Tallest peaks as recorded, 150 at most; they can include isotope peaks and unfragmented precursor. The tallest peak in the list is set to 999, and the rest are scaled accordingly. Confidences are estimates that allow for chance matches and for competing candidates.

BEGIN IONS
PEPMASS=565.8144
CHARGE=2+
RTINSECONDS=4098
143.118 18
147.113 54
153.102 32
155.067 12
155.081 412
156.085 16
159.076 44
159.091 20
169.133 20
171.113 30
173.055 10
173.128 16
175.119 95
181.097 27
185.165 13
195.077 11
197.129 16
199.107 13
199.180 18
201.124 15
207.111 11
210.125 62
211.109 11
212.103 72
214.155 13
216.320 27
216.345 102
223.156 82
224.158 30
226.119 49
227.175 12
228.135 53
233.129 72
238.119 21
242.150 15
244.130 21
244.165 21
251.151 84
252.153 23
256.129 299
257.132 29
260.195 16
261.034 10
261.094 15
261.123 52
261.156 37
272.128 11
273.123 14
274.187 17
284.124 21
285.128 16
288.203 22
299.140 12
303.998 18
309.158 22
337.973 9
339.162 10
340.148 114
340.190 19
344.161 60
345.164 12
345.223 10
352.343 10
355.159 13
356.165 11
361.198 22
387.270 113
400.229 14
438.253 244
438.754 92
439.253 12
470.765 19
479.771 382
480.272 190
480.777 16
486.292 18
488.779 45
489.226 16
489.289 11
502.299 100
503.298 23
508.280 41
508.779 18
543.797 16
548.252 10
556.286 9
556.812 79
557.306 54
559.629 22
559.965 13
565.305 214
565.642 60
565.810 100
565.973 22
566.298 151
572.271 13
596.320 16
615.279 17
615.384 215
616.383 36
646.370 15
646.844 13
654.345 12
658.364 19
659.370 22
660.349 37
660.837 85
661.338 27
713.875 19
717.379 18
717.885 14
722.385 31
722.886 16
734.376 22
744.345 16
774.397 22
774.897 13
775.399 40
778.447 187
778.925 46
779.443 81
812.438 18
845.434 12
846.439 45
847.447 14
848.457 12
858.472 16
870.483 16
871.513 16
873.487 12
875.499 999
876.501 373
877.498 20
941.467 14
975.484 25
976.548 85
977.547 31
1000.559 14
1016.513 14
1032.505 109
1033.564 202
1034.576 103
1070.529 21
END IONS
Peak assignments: 875.499 y7, 155.081 b2, 479.771 y8-H2O++, 876.501 y7 isotope, 256.129 b3, 438.253 y7++, 615.384 y5, 1033.564 y9, 480.272 y8-H2O++ isotope, 778.447 y6, 387.270 y3, 1034.576 y9 isotope, 502.299 y4, 565.810 precursor++, 175.119 y1, 438.754 y7++ isotope, 976.548 y8, 556.812 precursor-H2O++, 233.129 internal-PY-CO, 557.306 precursor-NH3++, 228.135 a3, 261.123 internal-PY, 488.779 y8++, 159.076 internal-GT, 508.280 y9-H2O++, 616.383 y5 isotope, 977.547 y8 isotope, 171.113 internal-TP-CO, 257.132 b3 isotope, 181.097 internal-TP-H2O, 503.298 y4 isotope, 238.119 b3-H2O, 877.498 y7 2nd isotope, 508.779 y9-H2O++ isotope, 274.187 y2, 480.777 y8-H2O++ 2nd isotope, 156.085 b2 isotope, 858.472 y7-NH3, 199.107 internal-TP, 439.253 y7++ 2nd isotope
Proposed sequence: PGTPYLDIVR (near certain)
Modified residues: none
Chemical formula: C52H83N13O15
Calculated mass: 1129.6132 Da
Precursor mass error: +1.0 ppm
Share of listed intensity explained: 63%
Bond coverage: 9 of 9
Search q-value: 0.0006
Observed mass: 1129.614 Da
Order not shown by the fragments: none

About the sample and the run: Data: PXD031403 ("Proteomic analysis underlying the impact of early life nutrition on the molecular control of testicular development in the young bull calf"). This one is from Bos taurus. Sample conditions: material: testes parenchyma. The protease used was trypsin. Fragmentation by HCD; spectra measured on Q Exactive.